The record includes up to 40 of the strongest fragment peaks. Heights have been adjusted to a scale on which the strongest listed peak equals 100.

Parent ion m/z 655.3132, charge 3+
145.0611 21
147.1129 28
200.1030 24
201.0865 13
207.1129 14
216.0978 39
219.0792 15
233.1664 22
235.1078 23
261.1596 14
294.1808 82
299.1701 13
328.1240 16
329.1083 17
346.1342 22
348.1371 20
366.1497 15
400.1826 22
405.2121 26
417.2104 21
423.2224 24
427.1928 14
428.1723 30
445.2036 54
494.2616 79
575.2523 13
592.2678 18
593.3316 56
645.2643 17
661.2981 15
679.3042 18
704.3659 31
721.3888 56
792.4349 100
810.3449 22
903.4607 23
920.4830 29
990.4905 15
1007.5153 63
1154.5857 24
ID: SGSNVFSMFSQAQVAEFK
Probability correct: 0.99
Modifications: none
Elemental formula: C87H130N22O28S
Calculated monoisotopic mass: 1962.9146 Da
Intensity explained: 85%
Protein: EF-hand domain-containing protein (PSYICH_LOCUS14767, A0A9P0D530)
Precursor neutral mass: 1962.918 Da
Order not fixed by the main ion series: S1-G2, S3-N4, Q11-A12
Fragment matches: 147.1129 (y1), 294.1808 (y2), 423.2224 (y3), 494.2616 (y4), 593.3316 (y5), 721.3888 (y6), 920.4830 (y8), 1007.5153 (y9), 1154.5857 (y10), 145.0611 (b2), 346.1342 (b4), 445.2036 (b5), 592.2678 (b6), 679.3042 (b7), 810.3449 (b8), 405.2121 (y3-H2O), 704.3659 (y6-NH3), 903.4607 (y8-NH3), 990.4905 (y9-NH3), 328.1240 (b4-H2O), 329.1083 (b4-NH3), 427.1928 (b5-H2O), 428.1723 (b5-NH3), 575.2523 (b6-NH3), 661.2981 (b7-H2O), 417.2104 (a5), 200.1030 (int(QA)), 201.0865 (int(AE)), 207.1129 (int(FS-CO)), 216.0978 (int(SQ)), 219.0792 (int(SM)), 235.1078 (int(FS)), 299.1701 (int(AQV)), 348.1371 (int(FSM-H2O)), 366.1497 (int(FSM))

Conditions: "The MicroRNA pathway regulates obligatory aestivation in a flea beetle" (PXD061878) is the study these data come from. Species sampled: Psylliodes chrysocephalus. Conditions of this sample: material: whole body, adult females (pool of 4). Digested with trypsin. These are HCD spectra acquired on Q Exactive.